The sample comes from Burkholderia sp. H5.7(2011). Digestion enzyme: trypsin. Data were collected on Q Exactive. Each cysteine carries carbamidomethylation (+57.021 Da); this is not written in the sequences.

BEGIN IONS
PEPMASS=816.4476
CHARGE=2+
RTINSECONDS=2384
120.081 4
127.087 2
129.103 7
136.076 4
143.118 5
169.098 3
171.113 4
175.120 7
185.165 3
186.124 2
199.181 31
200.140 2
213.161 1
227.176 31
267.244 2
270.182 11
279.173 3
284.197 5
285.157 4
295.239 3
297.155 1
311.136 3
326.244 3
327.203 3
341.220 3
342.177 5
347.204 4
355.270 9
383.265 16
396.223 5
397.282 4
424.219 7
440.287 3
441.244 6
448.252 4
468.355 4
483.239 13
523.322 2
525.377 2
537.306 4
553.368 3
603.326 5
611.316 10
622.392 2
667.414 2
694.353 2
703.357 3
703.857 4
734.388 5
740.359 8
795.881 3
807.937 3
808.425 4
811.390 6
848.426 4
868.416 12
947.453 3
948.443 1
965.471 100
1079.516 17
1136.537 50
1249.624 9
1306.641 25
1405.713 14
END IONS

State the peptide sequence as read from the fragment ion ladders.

For precursor m/z 816.4476 and charge 2+: neutral mass 1630.881 Da.

With water plus a proton (19.018) as the starting point, the y ladder from the C-terminus reads:
y1 175.120: +156.102 = R
y3 347.204: +172.084 = possibly A + T (order not shown)
y4 448.252: +101.048 = T
y5 611.316: +163.064 = Y
y6 740.359: +129.043 = E
y7 811.390: +71.031 = A
y8 868.416: +57.026 = G
y9 965.471: +97.055 = P
y10 1079.516: +114.045 = N
y11 1136.537: +57.021 = G
y12 1249.624: +113.087 = L/I
y13 1306.641: +57.017 = G
y14 1405.713: +99.072 = V
What remains between the final y ion and the whole peptide (MH+)? 226.17 = perhaps L/I + L/I

We read the b series from the N-terminus, starting from a proton (1.007):
b2 227.176: +226.169 = perhaps L/I + L/I
b3 326.244: +99.068 = V
b4 383.265: +57.021 = G
b6 553.368: +170.103 = possibly A + V, or G + L/I (order not shown)
b7 667.414: +114.046 = N

These singly charged ions give only part of the sequence: [226.169 Da]VGLGNPGAEYT[172.084 Da]R. Any L could be I.

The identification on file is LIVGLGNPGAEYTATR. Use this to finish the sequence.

LI weighs 226.168, for the gap of 226.169.
AT weighs 172.085, for the gap of 172.084.
Total: 1630.868 Da calculated, 1630.881 Da from the precursor.

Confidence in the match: firm
Assignments: 965.471 (y(9)+), 1136.537 (y(11)+), 227.176 (b(2)+), 199.181 (a(2)+), 1306.641 (y(13)+), 1079.516 (y(10)+), 383.265 (b(4)+), 1405.713 (y(14)+), 483.239 (y(9)++), 868.416 (y(8)+), 270.182 (int. IVG), 611.316 (y(5)+), 1249.624 (y(12)+), 355.270 (a(4)+), 740.359 (y(6)+), 175.120 (y(1)+), 811.390 (y(7)+), 342.177 (int. GLGN), 143.118 (int. GL-CO), 136.076 (imm Y), 448.252 (y(4)+), 285.157 (int. LGN), 703.857 (y(14)++ 13C), 347.204 (y(3)+), 171.113 (int. GL), 703.357 (y(14)++), 807.937 (precursor-NH3++), 553.368 (b(6)+), 185.165 (int. IV-CO), 947.453 (y(9)-H2O+), 327.203 (int. VGLG), 326.244 (b(3)+), 694.353 (y(14)-H2O++), 525.377 (a(6)+), 667.414 (b(7)+), 948.443 (y(9)-NH3+), 213.161 (int. IV)